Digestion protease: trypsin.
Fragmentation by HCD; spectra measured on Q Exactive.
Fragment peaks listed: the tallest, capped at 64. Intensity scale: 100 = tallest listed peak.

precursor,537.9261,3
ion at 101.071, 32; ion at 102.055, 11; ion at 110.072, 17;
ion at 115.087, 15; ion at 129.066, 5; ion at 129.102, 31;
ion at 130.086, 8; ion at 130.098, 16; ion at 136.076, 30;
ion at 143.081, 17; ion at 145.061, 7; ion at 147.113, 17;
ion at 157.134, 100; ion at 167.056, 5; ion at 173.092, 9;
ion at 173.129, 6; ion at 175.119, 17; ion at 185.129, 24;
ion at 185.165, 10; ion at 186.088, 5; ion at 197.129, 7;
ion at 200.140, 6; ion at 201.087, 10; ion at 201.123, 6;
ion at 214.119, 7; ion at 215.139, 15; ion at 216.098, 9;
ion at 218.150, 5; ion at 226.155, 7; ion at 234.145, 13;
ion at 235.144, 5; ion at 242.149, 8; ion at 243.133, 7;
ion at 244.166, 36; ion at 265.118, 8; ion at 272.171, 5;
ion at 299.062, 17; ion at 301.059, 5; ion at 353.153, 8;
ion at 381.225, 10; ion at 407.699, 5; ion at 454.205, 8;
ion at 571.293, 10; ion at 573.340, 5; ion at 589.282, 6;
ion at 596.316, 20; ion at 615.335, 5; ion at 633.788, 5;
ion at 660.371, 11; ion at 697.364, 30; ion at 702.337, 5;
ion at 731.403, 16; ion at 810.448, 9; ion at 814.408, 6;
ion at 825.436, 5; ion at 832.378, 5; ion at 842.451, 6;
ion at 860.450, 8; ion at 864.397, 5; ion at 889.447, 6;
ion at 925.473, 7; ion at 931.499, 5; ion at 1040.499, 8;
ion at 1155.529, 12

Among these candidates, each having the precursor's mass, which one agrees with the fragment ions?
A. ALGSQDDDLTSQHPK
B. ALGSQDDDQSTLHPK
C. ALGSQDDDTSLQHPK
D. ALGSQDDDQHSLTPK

Option: A; peptide: ALGSQDDDLTSQHPK.

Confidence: near certain
Annotation: 147.11 (y1) | 244.17 (y2) | 381.23 (y3) | 596.32 (y5) | 697.36 (y6) | 810.45 (y7) | 925.47 (y8) | 1040.50 (y9) | 1155.53 (y10) | 185.13 (b2) | 242.15 (b3) | 129.10 (y1-18) | 130.09 (y1-17) | 226.16 (y2-18) | 633.79 (y11-17^2+) | 157.13 (a2) | 454.21 (internal-TSQH) | 101.07 (imm. Q) | 110.07 (imm. H)